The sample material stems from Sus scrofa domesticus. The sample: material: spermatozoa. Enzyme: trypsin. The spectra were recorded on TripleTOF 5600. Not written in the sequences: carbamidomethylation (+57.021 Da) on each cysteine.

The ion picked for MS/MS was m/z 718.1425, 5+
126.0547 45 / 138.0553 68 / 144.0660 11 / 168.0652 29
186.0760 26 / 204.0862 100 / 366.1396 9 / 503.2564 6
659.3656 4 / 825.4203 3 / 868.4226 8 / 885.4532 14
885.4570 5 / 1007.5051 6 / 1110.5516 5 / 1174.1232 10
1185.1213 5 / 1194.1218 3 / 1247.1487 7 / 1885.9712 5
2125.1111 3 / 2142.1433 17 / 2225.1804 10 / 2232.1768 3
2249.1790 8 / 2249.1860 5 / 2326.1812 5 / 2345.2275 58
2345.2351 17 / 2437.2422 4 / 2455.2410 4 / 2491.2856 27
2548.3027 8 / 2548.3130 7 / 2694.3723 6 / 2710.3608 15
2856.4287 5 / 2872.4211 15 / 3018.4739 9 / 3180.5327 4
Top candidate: KKN[Glycan:HexNAc4Hex3Fuc1]TSTELIIEPERPSSGR [probable, 90%]
Elemental formula: C146H248N32O71; Calculated mass: 3585.6779 Da; Matched intensity: 72%; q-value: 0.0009; Residues whose order the peaks leave open: N3-E11, P12-E13, P15-R19
Annotation:
503.2564 y5
659.3656 y6
885.4532 y8
1885.9712 y17
868.4226 y8-NH3
1110.5516 y10-NH3
885.4570 b8-NH3
138.0553 oxonium HexNAc fragment
144.0660 oxonium HexNAc fragment
168.0652 oxonium HexNAc-2H2O
186.0760 oxonium HexNAc-H2O
204.0862 oxonium HexNAc
366.1396 oxonium HexHexNAc
2142.1433 Y0
2345.2275 Y1
2491.2856 Y1+Fuc
2548.3130 Y2
2694.3723 Y2+Fuc
2710.3608 Y3
2872.4211 Y4